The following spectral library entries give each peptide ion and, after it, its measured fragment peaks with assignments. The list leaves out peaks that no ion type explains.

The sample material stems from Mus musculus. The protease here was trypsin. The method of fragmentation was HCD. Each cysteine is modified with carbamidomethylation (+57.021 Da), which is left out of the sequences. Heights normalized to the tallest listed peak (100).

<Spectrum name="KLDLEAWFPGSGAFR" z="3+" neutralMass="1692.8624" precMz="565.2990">
<peaks>
  <Peak mz="120.080" intensity="50" assignment="immonium F"/>
  <Peak mz="127.086" intensity="2" assignment="int PG-CO"/>
  <Peak mz="155.081" intensity="6" assignment="int PG"/>
  <Peak mz="159.092" intensity="18" assignment="immonium W"/>
  <Peak mz="175.119" intensity="9" assignment="y1"/>
  <Peak mz="242.116" intensity="3" assignment="int PGS"/>
  <Peak mz="258.126" intensity="3" assignment="int AW"/>
  <Peak mz="305.161" intensity="3" assignment="y2-NH3"/>
  <Peak mz="337.178" intensity="10" assignment="y7-H2O^2"/>
  <Peak mz="346.182" intensity="38" assignment="y7^2"/>
  <Peak mz="357.217" intensity="2" assignment="b3"/>
  <Peak mz="358.165" intensity="3" assignment="int DLE"/>
  <Peak mz="429.203" intensity="6" assignment="int DLEA"/>
  <Peak mz="450.248" intensity="9" assignment="y4"/>
  <Peak mz="537.283" intensity="19" assignment="y5"/>
  <Peak mz="576.291" intensity="5" assignment="y6-H2O"/>
  <Peak mz="594.305" intensity="50" assignment="y6"/>
  <Peak mz="599.341" intensity="5" assignment="b5"/>
  <Peak mz="642.383" intensity="3" assignment="a6"/>
  <Peak mz="670.381" intensity="15" assignment="b6"/>
  <Peak mz="673.348" intensity="5" assignment="y7-H2O"/>
  <Peak mz="674.331" intensity="6" assignment="y7-NH3"/>
  <Peak mz="691.358" intensity="100" assignment="y7"/>
  <Peak mz="828.469" intensity="7" assignment="a7"/>
  <Peak mz="856.463" intensity="22" assignment="b7"/>
  <Peak mz="1003.530" intensity="7" assignment="b8"/>
</peaks>
</Spectrum>
Est. probability: 0.99

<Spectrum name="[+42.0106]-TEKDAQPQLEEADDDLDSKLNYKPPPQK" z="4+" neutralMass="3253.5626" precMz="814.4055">
<peaks>
  <Peak mz="129.103" intensity="22" assignment="y1-H2O"/>
  <Peak mz="195.114" intensity="7" assignment="int PP"/>
  <Peak mz="198.124" intensity="9" assignment="int QP-CO"/>
  <Peak mz="226.120" intensity="74" assignment="int QP"/>
  <Peak mz="243.136" intensity="8" assignment="int LE"/>
  <Peak mz="339.204" intensity="12" assignment="y6-NH3^2"/>
  <Peak mz="372.225" intensity="21" assignment="y3"/>
  <Peak mz="443.228" intensity="11" assignment="int KDAQ"/>
  <Peak mz="468.245" intensity="13" assignment="int PQLE"/>
  <Peak mz="469.278" intensity="42" assignment="y4"/>
  <Peak mz="498.221" intensity="9" assignment="b4-H2O"/>
  <Peak mz="516.232" intensity="16" assignment="b4"/>
  <Peak mz="566.332" intensity="100" assignment="y5"/>
  <Peak mz="587.273" intensity="14" assignment="b5"/>
  <Peak mz="650.375" intensity="9" assignment="y11^2"/>
  <Peak mz="694.423" intensity="10" assignment="y6"/>
  <Peak mz="697.318" intensity="14" assignment="b6-H2O"/>
  <Peak mz="698.305" intensity="24" assignment="b6-NH3"/>
  <Peak mz="715.329" intensity="65" assignment="b6"/>
  <Peak mz="879.461" intensity="7" assignment="y15^2"/>
  <Peak mz="936.974" intensity="8" assignment="y16^2"/>
  <Peak mz="937.470" intensity="12" assignment="y16^2 iso1"/>
  <Peak mz="940.436" intensity="17" assignment="b8"/>
  <Peak mz="971.524" intensity="12" assignment="y8"/>
  <Peak mz="972.498" intensity="19" assignment="y17^2"/>
  <Peak mz="1037.005" intensity="9" assignment="y18^2"/>
  <Peak mz="1084.601" intensity="13" assignment="y9"/>
  <Peak mz="1093.024" intensity="7" assignment="y19-NH3^2"/>
  <Peak mz="1101.524" intensity="7" assignment="y19^2"/>
  <Peak mz="1102.032" intensity="12" assignment="y19^2 iso1"/>
</peaks>
</Spectrum>
Est. probability: 0.99

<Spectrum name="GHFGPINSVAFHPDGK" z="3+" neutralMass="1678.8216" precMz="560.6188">
<peaks>
  <Peak mz="120.082" intensity="18" assignment="immonium F"/>
  <Peak mz="129.103" intensity="45" assignment="y1-H2O"/>
  <Peak mz="147.114" intensity="15" assignment="y1"/>
  <Peak mz="167.093" intensity="31" assignment="a2"/>
  <Peak mz="195.089" intensity="90" assignment="b2"/>
  <Peak mz="204.136" intensity="63" assignment="y2"/>
  <Peak mz="285.136" intensity="15" assignment="int HF"/>
  <Peak mz="319.164" intensity="14" assignment="y3"/>
  <Peak mz="324.148" intensity="16" assignment="b3-H2O"/>
  <Peak mz="342.162" intensity="28" assignment="b3"/>
  <Peak mz="356.176" intensity="27" assignment="int AFH"/>
  <Peak mz="396.696" intensity="19" assignment="b8-H2O^2"/>
  <Peak mz="398.211" intensity="24" assignment="y4-H2O"/>
  <Peak mz="399.185" intensity="28" assignment="b4"/>
  <Peak mz="405.703" intensity="13" assignment="b8^2"/>
  <Peak mz="416.220" intensity="100" assignment="y4"/>
  <Peak mz="496.232" intensity="15" assignment="b5"/>
  <Peak mz="553.285" intensity="25" assignment="y5"/>
  <Peak mz="581.322" intensity="16" assignment="a6"/>
  <Peak mz="609.322" intensity="38" assignment="b6"/>
  <Peak mz="641.352" intensity="13" assignment="y12^2"/>
  <Peak mz="700.343" intensity="18" assignment="y6"/>
  <Peak mz="723.370" intensity="23" assignment="b7"/>
  <Peak mz="753.378" intensity="13" assignment="y7-H2O"/>
  <Peak mz="771.386" intensity="73" assignment="y7"/>
  <Peak mz="792.399" intensity="27" assignment="b8-H2O"/>
  <Peak mz="810.403" intensity="21" assignment="b8"/>
  <Peak mz="870.454" intensity="21" assignment="y8"/>
  <Peak mz="957.487" intensity="15" assignment="y9"/>
  <Peak mz="1071.545" intensity="20" assignment="y10"/>
</peaks>
</Spectrum>
Est. probability: 0.99

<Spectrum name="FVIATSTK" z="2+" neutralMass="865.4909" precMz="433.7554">
<peaks>
  <Peak mz="120.081" intensity="100" assignment="immonium F"/>
  <Peak mz="129.103" intensity="30" assignment="y1-H2O"/>
  <Peak mz="130.086" intensity="16" assignment="y1-NH3"/>
  <Peak mz="147.113" intensity="23" assignment="y1"/>
  <Peak mz="219.151" intensity="63" assignment="a2"/>
  <Peak mz="247.145" intensity="9" assignment="b2"/>
  <Peak mz="335.194" intensity="8" assignment="y3"/>
  <Peak mz="436.239" intensity="9" assignment="y4"/>
  <Peak mz="507.283" intensity="15" assignment="y5"/>
</peaks>
</Spectrum>
Est. probability: 0.99